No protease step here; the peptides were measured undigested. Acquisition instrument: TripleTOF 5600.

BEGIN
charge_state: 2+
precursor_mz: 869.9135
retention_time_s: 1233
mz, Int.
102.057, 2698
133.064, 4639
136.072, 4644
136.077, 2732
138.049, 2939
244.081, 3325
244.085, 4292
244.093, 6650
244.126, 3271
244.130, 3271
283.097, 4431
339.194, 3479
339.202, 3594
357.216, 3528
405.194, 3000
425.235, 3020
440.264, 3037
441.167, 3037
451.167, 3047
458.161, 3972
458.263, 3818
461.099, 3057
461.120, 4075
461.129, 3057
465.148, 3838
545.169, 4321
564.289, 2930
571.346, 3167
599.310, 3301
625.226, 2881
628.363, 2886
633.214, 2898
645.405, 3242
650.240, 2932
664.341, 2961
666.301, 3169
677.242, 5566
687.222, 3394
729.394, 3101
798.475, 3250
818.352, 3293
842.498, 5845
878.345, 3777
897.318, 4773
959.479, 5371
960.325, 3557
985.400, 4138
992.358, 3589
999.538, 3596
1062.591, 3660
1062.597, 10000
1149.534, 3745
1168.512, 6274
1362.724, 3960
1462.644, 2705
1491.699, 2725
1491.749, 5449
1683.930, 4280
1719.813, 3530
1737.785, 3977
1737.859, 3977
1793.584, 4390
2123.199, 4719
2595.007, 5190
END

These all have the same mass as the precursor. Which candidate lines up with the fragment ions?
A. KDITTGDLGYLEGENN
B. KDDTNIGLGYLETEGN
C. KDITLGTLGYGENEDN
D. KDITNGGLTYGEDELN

The answer is C.

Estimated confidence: 99%
Annotated peaks: 133.06 -> y1, 677.24 -> y6, 897.32 -> y8, 1168.51 -> y11, 244.13 -> b2, 357.22 -> b3, 458.26 -> b4, 571.35 -> b5, 628.36 -> b6, 729.39 -> b7, 842.50 -> b8, 1062.59 -> b10, 1362.72 -> b13, 1491.75 -> b14, 339.20 -> b3-H2O, 440.26 -> b4-H2O, 102.06 -> immonium E, 136.08 -> immonium Y